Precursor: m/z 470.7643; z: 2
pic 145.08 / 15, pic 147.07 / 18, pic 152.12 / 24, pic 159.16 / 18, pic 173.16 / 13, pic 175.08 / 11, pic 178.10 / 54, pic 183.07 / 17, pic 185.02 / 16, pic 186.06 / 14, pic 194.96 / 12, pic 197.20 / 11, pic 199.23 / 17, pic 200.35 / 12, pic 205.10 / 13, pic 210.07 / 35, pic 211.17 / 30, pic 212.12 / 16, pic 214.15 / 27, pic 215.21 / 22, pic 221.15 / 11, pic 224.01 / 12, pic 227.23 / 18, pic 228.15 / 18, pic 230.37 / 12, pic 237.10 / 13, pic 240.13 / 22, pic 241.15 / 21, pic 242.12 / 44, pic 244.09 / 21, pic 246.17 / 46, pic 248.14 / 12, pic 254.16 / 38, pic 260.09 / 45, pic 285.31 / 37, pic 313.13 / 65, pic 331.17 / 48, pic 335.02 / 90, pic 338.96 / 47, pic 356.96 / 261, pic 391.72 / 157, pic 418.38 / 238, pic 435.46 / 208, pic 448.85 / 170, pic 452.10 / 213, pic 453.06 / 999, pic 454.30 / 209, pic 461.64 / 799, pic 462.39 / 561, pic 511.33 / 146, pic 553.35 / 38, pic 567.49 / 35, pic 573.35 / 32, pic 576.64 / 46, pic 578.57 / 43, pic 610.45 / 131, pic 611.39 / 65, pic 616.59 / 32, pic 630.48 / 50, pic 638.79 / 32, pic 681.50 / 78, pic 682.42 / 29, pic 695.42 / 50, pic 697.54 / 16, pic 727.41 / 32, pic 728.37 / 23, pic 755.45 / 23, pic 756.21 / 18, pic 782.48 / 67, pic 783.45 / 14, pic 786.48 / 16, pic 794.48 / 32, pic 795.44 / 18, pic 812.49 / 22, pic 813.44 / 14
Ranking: {"SATAVAH(cam)VK": "70%"}
Fragment assignments:
242.12  b_3-H2O
246.17  y_2
260.09  b_3
313.13  b_4-H2O
331.17  b_4
391.72  y_7++
418.38  y_8-H2O++
461.64  p-H2O++
511.33  y_4
610.45  y_5
611.39  y_5 M+1
681.50  y_6
682.42  y_6 M+1
695.42  b_7
782.48  y_7
783.45  y_7 M+1
794.48  b_8
795.44  b_8 M+1

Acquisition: Sample source (organism): Saccharomyces cerevisiae. Conditions of this sample: material: Snf2-GFP affinity purification; extract: GFP nanobody pull-down, in-gel trypsin digest. Proteins were digested with trypsin. What were the spectra measured on? Orbitrap Fusion. Low-resolution MS/MS; allow 0.5 m/z on fragment masses.